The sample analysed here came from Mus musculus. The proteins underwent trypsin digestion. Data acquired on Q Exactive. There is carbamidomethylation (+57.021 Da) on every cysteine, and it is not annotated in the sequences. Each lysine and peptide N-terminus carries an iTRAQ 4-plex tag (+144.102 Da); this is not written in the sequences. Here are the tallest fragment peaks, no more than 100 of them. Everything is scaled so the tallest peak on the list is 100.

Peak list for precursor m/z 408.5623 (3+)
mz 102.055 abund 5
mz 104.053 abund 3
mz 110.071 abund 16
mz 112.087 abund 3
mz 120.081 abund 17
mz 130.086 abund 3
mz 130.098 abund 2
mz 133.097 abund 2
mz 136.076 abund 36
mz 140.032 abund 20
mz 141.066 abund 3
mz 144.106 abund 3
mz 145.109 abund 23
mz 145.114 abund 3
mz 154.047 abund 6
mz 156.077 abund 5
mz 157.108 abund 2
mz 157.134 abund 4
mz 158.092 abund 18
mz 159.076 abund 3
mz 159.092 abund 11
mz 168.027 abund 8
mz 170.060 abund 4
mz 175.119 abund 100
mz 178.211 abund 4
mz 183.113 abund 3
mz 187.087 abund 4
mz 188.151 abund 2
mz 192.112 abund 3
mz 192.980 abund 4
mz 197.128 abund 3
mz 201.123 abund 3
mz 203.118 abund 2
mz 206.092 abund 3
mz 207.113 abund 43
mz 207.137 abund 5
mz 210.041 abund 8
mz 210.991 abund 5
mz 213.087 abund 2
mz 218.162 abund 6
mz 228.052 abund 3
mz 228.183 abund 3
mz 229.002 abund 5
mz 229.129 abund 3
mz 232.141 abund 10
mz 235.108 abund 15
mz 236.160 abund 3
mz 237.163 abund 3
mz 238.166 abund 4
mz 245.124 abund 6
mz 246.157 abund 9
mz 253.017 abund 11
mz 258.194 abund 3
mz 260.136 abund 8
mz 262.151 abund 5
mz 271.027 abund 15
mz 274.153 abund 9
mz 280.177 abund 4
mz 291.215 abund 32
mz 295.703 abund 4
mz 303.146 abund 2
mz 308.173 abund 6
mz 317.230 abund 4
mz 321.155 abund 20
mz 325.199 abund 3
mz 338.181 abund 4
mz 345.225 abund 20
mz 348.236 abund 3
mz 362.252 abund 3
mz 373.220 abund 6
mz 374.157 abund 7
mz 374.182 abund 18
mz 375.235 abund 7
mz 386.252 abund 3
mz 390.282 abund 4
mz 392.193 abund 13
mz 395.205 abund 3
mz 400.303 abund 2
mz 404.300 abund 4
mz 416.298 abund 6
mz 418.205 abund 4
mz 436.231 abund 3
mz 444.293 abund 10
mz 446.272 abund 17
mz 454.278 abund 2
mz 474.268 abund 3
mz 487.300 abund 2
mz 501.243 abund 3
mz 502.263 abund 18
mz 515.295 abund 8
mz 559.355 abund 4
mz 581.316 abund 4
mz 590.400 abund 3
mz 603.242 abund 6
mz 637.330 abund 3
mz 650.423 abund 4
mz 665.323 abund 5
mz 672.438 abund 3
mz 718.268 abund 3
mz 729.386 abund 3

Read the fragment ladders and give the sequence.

Neutral mass 1222.665 Da (precursor m/z 408.5623, 3+).

y fragments, read from the C-terminus, starting with one water and one proton (19.018):
y1 175.119: +156.101 = R
y2 262.151: +87.032 = S
y3 375.235: +113.084 = L/I
y4 446.272: +71.037 = A
y5 559.355: +113.083 = L/I
Delta mass, final y ion to intact peptide (MH+): 664.32 = a gap of unknown composition

We read the b series from the N-terminus, starting from a proton (1.007):
b1 274.153: +273.146 = E with the terminal +144.10
b2 373.220: +99.067 = V
b3 502.263: +129.043 = E
b4 665.323: +163.060 = Y

So the match is EVEYIALSR, and its mass works out to 1222.668 Da. These steps cannot tell L from I.

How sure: confident
What each peak is: 175.119 is y1, 262.151 is y2, 375.235 is y3, 446.272 is y4, 559.355 is y5, 274.153 is b1, 373.220 is b2, 502.263 is b3, 665.323 is b4, 157.108 is y1-H2O, 158.092 is y1-NH3, 245.124 is y2-NH3, 246.157 is a1, 345.225 is a2, 474.268 is a3, 637.330 is a4, 102.055 is E immonium, 112.087 is R-NH3 immonium, 136.076 is Y immonium, 145.109 is cleaved tag